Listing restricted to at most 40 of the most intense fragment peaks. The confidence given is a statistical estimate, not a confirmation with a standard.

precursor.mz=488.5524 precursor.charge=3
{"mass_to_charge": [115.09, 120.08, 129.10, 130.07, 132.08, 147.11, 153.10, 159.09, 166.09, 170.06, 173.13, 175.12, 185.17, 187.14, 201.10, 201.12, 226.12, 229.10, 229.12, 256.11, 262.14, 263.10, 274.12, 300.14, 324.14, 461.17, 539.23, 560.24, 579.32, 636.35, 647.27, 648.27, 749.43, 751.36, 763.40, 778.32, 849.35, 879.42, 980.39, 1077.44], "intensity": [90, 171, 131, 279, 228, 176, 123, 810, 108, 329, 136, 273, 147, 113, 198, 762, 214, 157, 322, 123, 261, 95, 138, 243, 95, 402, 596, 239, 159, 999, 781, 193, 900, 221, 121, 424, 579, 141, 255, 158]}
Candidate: WSLPMAMSVC(mmts)HR
P(correct): 0.99
Mods: methylthio (MMTS) blocking on C10
Mass error: +0.8 ppm
Backbone bonds with an ion: 9 of 11
Source protein: Succinate dehydrogenase cytochrome b560 subunit, mitochondrial (Sdhc, F7FI92)
Peak assignments:
175.12: y1
461.17: y3
560.24: y4
647.27: y5
324.14: y5^2+
778.32: y6
849.35: y7
980.39: y8
1077.44: y9
539.23: y9^2+
274.12: b2
256.11: b2-H2O
173.13: int(SL-CO)
201.12: int(SL)
300.14: int(PMA)
159.09: immonium W

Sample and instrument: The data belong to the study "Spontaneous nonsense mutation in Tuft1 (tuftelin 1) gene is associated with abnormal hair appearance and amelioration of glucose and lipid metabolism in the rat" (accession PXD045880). Sample: Rattus norvegicus. The sample: strain: BXH6 recombinant inbred; material: liver; genotype: Tuft1 nonsense mutant. Proteolysis was carried out with trypsin. The instrument in this experiment was Orbitrap Exploris 480; ions were fragmented by HCD.